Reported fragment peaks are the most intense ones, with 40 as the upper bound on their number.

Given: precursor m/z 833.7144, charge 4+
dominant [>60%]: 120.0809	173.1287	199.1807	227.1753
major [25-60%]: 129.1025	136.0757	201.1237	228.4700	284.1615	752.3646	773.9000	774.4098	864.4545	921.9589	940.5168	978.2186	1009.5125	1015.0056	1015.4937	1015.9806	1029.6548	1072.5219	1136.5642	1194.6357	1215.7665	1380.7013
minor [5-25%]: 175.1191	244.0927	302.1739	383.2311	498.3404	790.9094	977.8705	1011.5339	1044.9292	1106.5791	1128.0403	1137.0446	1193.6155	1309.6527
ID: SITVLVEGENTRIAQPGDHVSVTGIFLPILR
How sure: 0.90
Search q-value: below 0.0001
Taxon: Homo sapiens
Observed mass: 3330.828 Da
Ions assigned:
  120.0809 immonium F
  173.1287 a2
  175.1191 y1
  201.1237 b2
  284.1615 b3-H2O
  302.1739 b3
  383.2311 b4-H2O
  498.3404 y4
  977.8705 b28^3
  1009.5125 b19^2
  1029.6548 y9
  1193.6155 b23-H2O^2
  1215.7665 y11

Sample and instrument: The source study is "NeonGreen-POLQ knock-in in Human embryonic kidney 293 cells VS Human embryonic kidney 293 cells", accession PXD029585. Sample source (organism): Homo sapiens. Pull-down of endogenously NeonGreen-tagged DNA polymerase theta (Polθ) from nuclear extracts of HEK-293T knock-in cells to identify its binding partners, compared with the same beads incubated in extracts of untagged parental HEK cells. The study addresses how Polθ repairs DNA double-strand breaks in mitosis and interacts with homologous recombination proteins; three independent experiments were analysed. Conditions of this sample: strain: HEK-293T; material: nuclear extract; extract: mNeonGreen-Trap immunoprecipitation. The proteins had been digested by trypsin. Spectra were recorded on Orbitrap Exploris 480 using HCD fragmentation.